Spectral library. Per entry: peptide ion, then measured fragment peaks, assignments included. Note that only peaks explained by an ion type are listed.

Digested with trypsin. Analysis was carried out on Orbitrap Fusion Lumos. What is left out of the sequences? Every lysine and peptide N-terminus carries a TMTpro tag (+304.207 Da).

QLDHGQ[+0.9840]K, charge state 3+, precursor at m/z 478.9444
661.385 = 999 "b3"
637.391 = 562 "y3"
110.071 = 531 "H immonium"
433.273 = 389 "b1"
451.320 = 318 "y1"
399.725 = 231 "b4++"
387.725 = 226 "y4++"
580.363 = 199 "y2"
546.359 = 125 "b2"
774.444 = 97 "y4"
405.279 = 92 "a1"
472.941 = 77 "precursor-H2O+++"
492.758 = 75 "b6++"
855.459 = 59 "b5"
Match probability: 0.99